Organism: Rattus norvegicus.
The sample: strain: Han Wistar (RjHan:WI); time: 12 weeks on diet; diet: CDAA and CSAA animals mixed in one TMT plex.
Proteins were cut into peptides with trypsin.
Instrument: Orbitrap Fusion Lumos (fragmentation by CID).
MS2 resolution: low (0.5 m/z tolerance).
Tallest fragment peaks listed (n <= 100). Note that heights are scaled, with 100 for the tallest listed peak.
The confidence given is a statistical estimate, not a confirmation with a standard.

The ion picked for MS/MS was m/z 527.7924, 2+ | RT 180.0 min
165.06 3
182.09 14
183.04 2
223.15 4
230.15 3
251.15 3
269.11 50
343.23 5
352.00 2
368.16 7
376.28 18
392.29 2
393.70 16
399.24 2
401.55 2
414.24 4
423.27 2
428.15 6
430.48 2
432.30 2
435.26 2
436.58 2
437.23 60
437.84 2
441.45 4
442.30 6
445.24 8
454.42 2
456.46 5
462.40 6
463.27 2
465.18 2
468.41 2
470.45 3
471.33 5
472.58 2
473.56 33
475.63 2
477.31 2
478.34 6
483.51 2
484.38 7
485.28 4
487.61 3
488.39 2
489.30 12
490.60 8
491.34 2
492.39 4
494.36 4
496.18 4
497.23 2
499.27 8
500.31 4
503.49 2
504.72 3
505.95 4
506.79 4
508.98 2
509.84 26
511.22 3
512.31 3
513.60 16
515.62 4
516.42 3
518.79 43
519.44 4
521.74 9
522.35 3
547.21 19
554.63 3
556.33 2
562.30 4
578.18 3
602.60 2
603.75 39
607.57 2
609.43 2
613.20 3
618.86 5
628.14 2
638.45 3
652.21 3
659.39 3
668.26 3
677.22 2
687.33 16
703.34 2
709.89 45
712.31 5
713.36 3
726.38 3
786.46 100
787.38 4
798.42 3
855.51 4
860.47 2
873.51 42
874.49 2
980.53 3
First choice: (+229.16)-LVGGMVSY (confidence 0.99)
Modifications: a TMT 6/10/11-plex tag on the N-terminus
Chemical formula: C45[13C]4H80N9[15N]O13S
Error: -2.8 ppm
Bond coverage: 5 of 7
From protein: Peroxisomal acyl-coenzyme A oxidase 1 (Acox1, P07872)
Protein positions: 447-454
Organism: Rattus norvegicus
Neutral mass: 1053.570 Da
Termini: one end was not made by the enzyme
Residues whose order the peaks leave open: G3-M5
Peaks accounted for: 786.46 is b6 | 269.11 is y2 | 518.79 is p-H2O^2 | 873.51 is b7 | 687.33 is b5 | 182.09 is y1 | 368.16 is y3 | 442.30 is b2 | 471.33 is a3 | 712.31 is y7 | 343.23 is b1 | 855.51 is b7-H2O | 414.24 is a2 | 787.38 is b6 13C | 613.20 is y6 | 713.36 is y7 13C | 874.49 is b7 13C